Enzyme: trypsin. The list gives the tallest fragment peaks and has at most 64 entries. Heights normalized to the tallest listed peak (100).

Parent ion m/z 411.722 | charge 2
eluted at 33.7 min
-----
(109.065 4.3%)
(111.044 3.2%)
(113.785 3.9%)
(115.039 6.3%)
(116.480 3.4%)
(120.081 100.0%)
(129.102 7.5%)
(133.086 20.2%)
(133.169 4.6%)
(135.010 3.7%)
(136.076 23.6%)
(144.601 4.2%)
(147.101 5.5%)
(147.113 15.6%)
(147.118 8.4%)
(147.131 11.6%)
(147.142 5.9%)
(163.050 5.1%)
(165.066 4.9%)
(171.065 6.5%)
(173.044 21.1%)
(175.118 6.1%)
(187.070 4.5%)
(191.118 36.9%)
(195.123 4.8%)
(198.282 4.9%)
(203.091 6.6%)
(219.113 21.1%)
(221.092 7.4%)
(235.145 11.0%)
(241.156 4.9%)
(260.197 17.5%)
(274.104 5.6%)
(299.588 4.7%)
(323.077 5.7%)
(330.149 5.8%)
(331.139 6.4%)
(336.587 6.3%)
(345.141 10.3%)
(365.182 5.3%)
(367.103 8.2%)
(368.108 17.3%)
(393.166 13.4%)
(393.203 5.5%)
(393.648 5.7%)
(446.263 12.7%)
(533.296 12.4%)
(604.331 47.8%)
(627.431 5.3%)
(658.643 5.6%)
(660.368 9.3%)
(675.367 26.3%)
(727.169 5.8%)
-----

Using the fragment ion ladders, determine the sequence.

Precursor neutral mass is 821.429 Da (m/z 411.722, charge state 2+).

The y ions, taken from the C-terminus, build up from water plus a proton (19.018):
y1 147.113: +128.095 = K
y2 260.197: +113.084 = L/I
y(n) 446.263: +186.066 = a gap that fits W, or A + D, or E + G (order open)
y(n) 533.296: +87.033 = S
y(n) 604.331: +71.035 = A
y(n) 675.367: +71.036 = A
MH+ exceeds the last y ion by 147.07, corresponding to F

What the steps support is FAAS[186.066 Da]LK; they leave the rest open. Leu and Ile weigh the same, so both are written L.

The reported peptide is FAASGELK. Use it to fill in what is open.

186.066: GE, 186.064 by calculation
The whole peptide comes to 821.428 Da, against 821.429 measured.

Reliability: 99%
Ion assignments:
m/z 120.081: imm. F
m/z 129.102: y1-H2O
m/z 147.113: y1
m/z 187.070: internal GE
m/z 191.118: a2
m/z 219.113: b2
m/z 260.197: y2
m/z 274.104: internal SGE
m/z 345.141: internal ASGE
m/z 446.263: y4
m/z 533.296: y5
m/z 604.331: y6
m/z 675.367: y7